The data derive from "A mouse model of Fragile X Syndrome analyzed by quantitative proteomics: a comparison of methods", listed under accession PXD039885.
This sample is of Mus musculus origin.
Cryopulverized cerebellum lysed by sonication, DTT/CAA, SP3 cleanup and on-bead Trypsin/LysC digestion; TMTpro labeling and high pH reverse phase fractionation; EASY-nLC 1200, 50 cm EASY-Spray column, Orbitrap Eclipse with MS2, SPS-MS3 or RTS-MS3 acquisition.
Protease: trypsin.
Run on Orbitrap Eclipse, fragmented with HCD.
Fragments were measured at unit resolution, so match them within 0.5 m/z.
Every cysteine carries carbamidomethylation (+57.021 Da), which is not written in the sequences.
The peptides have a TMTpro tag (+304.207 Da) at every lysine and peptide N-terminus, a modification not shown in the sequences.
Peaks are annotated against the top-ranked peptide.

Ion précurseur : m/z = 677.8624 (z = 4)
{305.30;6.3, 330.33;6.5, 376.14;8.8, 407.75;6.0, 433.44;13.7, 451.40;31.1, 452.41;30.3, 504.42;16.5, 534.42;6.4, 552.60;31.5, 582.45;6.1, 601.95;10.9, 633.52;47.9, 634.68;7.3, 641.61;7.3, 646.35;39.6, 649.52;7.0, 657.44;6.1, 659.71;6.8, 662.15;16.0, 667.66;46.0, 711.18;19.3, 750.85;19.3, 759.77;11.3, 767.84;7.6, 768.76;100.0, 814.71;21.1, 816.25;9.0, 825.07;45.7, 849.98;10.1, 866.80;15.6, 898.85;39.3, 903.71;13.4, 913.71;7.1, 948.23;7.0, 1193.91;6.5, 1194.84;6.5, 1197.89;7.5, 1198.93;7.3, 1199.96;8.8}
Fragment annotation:
- 451.40: y1
- 552.60: y2
- 667.66: y3
- 814.71: y4
- 913.71: y5
- 433.44: b1
- 504.42: b2
- 633.52: b3
- 646.35: b6^2+
- 711.18: b7^2+
- 768.76: b8^2+
- 825.07: b9^2+
- 898.85: b10^2+
- 948.23: b11^2+
- 534.42: y2-H2O
- 649.52: y3-H2O
- 816.25: b9-H2O^2+
- 759.77: b8-H2O^2+ or y14^3+
- 634.68: b3 iso1
Top candidate: QAEPEKEDIM[Oxidation]VM[Oxidation]DTK, very strong, 99%
Modified residues: oxidation on M10 and oxidation on M12; Elemental formula: C97[13C]21H197N21[15N]6O39S2; Precursor error: -0.9 ppm; Matched intensity: 70%; Bonds covered: 12 of 14; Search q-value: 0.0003; Taxon: Mus musculus; Order not fixed by the main ion series: P4-K6